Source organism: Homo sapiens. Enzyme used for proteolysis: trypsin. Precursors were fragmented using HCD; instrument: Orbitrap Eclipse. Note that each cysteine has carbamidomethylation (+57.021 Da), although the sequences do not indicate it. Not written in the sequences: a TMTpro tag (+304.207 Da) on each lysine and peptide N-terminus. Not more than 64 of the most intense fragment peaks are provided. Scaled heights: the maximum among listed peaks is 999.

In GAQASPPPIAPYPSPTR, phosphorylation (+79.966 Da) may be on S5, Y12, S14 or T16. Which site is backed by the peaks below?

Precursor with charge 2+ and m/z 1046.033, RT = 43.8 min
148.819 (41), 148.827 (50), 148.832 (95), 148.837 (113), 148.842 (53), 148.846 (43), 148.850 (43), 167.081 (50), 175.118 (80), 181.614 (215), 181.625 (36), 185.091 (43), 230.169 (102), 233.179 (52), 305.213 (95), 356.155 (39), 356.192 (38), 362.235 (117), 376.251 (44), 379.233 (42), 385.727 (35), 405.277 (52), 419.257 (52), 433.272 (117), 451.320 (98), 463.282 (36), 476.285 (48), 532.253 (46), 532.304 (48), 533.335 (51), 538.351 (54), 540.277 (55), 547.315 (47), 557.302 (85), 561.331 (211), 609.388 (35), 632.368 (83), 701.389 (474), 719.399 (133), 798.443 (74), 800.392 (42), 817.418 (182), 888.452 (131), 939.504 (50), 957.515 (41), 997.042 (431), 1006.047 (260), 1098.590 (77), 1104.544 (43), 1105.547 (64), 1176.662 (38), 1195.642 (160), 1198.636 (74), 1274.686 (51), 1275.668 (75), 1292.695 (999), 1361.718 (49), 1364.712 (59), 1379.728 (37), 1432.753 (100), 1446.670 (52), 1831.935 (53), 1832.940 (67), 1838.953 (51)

With the modification on S5 there is a fit to y7 at 817.418, y11 at 1195.642 and y12 at 1292.695; with it on Y12 there is not. When tested against y7 at 817.418, y11 at 1195.642 and y12 at 1292.695, the placement at S5 holds and the placement at S14 does not. Placement on S5 fits y7 at 817.418, y11 at 1195.642 and y12 at 1292.695; placement on T16 does not. GAQAS(+79.97)PPPIAPYPSPTR, with S5 as the site.

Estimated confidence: almost certain
Peak annotations: 167.081 int(PS-18); 175.118 y1; 185.091 int(PS); 305.213 tag ion; 356.192 y3-17; 362.235 b1; 379.233 int(PPIA); 405.277 a2; 433.272 b2; 476.285 int(PPPIA); 533.335 a3; 540.277 y5-17; 557.302 y5; 561.331 b3; 632.368 b4; 701.389 b5-98; 798.443 b6-98; 800.392 y7-17; 817.418 y7; 888.452 y8; 997.042 p-98^2+; 1098.590 y10; 1176.662 b10-98; 1195.642 y11; 1274.686 y12-18; 1275.668 y12-17; 1292.695 y12; 1361.718 y13-98; 1432.753 y14-98